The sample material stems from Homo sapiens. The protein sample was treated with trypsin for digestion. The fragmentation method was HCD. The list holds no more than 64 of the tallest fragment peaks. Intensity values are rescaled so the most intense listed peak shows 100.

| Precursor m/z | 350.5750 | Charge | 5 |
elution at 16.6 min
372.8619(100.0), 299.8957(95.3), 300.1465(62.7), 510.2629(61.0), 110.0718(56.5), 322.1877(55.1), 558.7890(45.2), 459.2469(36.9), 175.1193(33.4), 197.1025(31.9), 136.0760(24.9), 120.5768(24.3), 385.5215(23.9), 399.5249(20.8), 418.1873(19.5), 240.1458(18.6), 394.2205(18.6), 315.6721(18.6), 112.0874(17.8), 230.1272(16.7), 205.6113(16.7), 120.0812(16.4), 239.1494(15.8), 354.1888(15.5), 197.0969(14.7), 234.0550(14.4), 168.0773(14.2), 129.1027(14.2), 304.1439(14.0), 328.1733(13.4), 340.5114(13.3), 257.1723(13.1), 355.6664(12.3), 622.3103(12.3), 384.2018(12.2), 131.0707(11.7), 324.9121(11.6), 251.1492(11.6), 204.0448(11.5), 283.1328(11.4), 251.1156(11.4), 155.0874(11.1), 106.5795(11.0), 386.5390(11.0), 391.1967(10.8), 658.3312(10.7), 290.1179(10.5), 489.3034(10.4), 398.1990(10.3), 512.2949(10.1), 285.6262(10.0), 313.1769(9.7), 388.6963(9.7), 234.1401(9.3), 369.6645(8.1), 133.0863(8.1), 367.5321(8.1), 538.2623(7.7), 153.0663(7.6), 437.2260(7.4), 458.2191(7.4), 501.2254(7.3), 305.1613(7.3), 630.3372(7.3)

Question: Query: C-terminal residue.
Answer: Arginine, i.e. R.

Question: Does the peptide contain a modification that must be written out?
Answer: Yes, this peptide has oxidation on M2.

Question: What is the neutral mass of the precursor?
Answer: (m/z − 1.00728) × 5 = 1747.839 Da.

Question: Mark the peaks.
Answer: 372.86 [y9³⁺]; 510.26 [y8²⁺]; 110.07 [H immonium]; 322.19 [y2]; 558.79 [y9²⁺]; 459.25 [y3]; 175.12 [y1]; 136.08 [Y immonium]; 418.19 [b3]; 240.15 [b2-CH4SO]; 112.09 [R-NH3 immonium]; 230.13 [y3²⁺]; 120.08 [F immonium]; 354.19 [b3-CH4SO]; 304.14 [b2]; 340.51 [y8³⁺]; 622.31 [y4]; 251.12 [b4-H2O²⁺]; 658.33 [internal PSRGPY]; 388.70 [y6²⁺]; 501.23 [b4-H2O]; 305.16 [y2-NH3]

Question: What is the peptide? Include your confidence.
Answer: {"RM[+15.9949]NTNPSRGPYHFR": "firm"}

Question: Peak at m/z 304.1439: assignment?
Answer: The ion b2 gives the peak at m/z 304.1439; it corresponds to the first 2 residues (RM), charge 1+.

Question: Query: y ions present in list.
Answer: y1, y2, y3, y4, y6, y8 and y9.

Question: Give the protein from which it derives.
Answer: Large ribosomal subunit protein uL13 (RPL13A, P40429), residues 61 to 74.

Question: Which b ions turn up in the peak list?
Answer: b2 and b3.